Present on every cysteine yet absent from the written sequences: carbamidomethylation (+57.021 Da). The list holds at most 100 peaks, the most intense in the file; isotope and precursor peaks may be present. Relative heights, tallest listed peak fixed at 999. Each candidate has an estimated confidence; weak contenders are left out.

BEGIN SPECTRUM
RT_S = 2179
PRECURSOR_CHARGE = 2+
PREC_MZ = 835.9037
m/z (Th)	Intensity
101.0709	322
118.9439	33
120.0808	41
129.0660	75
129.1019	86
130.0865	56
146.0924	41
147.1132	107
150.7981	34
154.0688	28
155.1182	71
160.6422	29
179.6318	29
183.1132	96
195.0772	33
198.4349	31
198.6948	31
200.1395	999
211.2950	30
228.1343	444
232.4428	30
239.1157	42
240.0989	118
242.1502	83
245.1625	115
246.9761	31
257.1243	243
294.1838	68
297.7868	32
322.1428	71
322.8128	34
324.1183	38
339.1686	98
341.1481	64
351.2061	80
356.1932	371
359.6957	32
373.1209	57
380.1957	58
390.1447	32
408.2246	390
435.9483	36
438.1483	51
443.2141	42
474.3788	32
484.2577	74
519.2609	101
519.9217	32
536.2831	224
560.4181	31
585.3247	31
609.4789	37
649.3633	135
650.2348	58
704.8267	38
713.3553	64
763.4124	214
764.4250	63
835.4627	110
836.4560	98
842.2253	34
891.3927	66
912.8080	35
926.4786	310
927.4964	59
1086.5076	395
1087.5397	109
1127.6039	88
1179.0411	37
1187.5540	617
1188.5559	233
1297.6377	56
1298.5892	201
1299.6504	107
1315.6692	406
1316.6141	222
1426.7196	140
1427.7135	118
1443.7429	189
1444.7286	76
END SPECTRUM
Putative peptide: NLQQTCYNLQGGFK (confidence 99%)
Modifications: only the fixed ones
Molecular formula: C72H111N21O23S
Monoisotopic mass: 1669.7882 Da
Matched intensity: 62%
Bonds covered: 12 of 13
From protein: Fibulin-5 (FBLN5, Q9UBX5)
Residues: 300-313
Species: Homo sapiens
Neutral mass: 1669.793 Da
Order taken from the database: N1-L2
Marked peaks: 101.0709 is imm Q | 120.0808 is imm F | 129.1019 is y(1)-H2O | 130.0865 is y(1)-NH3 | 147.1132 is y(1) | 200.1395 is a(2) | 228.1343 is b(2) | 242.1502 is int(LQ) | 257.1243 is int(QQ) | 294.1838 is y(2) | 339.1686 is b(3)-NH3 | 351.2061 is y(3) | 356.1932 is b(3) | 390.1447 is int(QTC) | 408.2246 is y(4) | 438.1483 is int(CYN) | 484.2577 is b(4) | 519.2609 is y(5)-NH3 | 536.2831 is y(5) | 649.3633 is y(6) | 763.4124 is y(7) | 926.4786 is y(8) | 1086.5076 is y(9) | 1187.5540 is y(10) | 1188.5559 is y(10) 13C | 1298.5892 is y(11)-NH3

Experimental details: Taxon: Homo sapiens. The peptide ions were fragmented by HCD.